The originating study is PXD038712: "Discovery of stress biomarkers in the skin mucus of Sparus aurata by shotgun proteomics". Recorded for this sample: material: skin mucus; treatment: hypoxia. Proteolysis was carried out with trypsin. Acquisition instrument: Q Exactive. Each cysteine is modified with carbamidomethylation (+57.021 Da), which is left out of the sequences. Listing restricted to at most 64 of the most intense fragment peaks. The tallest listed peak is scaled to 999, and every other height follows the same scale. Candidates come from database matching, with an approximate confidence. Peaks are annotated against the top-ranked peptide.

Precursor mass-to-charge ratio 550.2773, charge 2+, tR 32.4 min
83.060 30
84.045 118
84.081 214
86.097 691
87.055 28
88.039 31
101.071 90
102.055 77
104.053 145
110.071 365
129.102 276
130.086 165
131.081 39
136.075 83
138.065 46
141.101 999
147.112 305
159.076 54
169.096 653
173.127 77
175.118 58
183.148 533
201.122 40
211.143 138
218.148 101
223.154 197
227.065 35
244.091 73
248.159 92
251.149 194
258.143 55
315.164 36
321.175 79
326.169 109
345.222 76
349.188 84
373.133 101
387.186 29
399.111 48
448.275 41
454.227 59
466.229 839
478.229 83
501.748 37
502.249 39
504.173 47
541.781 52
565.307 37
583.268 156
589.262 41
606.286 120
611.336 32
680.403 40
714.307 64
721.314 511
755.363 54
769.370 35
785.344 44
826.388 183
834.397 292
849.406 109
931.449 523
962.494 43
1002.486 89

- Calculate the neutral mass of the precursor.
  1098.540 Da, the result of (m/z minus 1.00728) times 2.

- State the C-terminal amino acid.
  Lysine (K).

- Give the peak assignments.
  y1 +K: 147.112
y2 +A: 218.148
y3 +M: 349.188
y4 +E: 478.229
y5 +Q: 606.286
y6 +D: 721.314
y7 +I: 834.397
y8 +P: 931.449
y8^2+: 466.229
y9 +A: 1002.486
y9^2+: 501.748
b2 +PA: 169.096
y1-H2O: 129.102
y1-NH3: 130.086
y2-NH3: 201.122
y5-NH3: 589.262
a2: 141.101
internal PI-CO: 183.148
internal PI: 211.143
internal DQ: 244.091
internal PID: 326.169
internal DQE: 373.133
internal PIDQ: 454.227
internal DQEM: 504.173
internal PIDQE: 583.268
internal PIDQEM: 714.307
E-H2O immonium: 84.045
K-NH3 immonium: 84.081
L/I immonium: 86.097
D immonium: 88.039
Q immonium: 101.071
E immonium: 102.055
M immonium: 104.053
y9^2+ isotope: 502.249

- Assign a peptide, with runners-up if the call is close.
  PAPIDQEMAK - fairly high / HLSLNMQEK - very low
More than one peptide fits the precursor and some of the fragments.

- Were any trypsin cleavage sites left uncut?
  No, none.

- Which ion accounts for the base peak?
  m/z: 141.101 | Ion: a2 | Description: the first 2 residues (PA), charge 1+, minus CO

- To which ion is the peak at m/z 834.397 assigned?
  Ion y7 is the peak at m/z 834.397: the last 7 residues (IDQEMAK), charge 1+.

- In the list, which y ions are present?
  y1, y2, y3, y4, y5, y6, y7, y8 and y9.